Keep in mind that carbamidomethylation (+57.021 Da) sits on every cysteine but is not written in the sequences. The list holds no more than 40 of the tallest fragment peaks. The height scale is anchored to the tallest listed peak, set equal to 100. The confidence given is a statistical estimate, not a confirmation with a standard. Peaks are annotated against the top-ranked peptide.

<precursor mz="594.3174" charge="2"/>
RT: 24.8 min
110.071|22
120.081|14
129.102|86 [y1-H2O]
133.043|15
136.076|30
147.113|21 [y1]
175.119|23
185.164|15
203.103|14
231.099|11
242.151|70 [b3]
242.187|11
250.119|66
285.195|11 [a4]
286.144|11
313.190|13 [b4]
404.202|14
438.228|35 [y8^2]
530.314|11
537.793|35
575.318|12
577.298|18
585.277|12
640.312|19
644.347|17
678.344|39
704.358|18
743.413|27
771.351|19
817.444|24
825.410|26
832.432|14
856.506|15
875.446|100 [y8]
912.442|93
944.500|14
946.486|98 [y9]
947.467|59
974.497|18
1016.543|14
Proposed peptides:
1. GALAPDSLSTQK | probable
Molecular formula: C50H86N14O19; Calculated mass: 1186.6194 Da; Explained intensity: 37%; Bond coverage: 3 of 11; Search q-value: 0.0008; Measured neutral mass: 1186.620 Da; Residues the ladder does not order: G1-L3, P5-Q11

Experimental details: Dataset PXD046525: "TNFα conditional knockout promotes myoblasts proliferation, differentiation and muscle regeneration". The sample comes from Mus musculus. Sample conditions: material: primary myoblasts; genotype: floxed control (Tnf flox); time: 2 days differentiation; extract: nuclear protein fraction. Digestion was done with trypsin. For these measurements the instrument was Orbitrap Exploris 480 and fragmentation was done by HCD.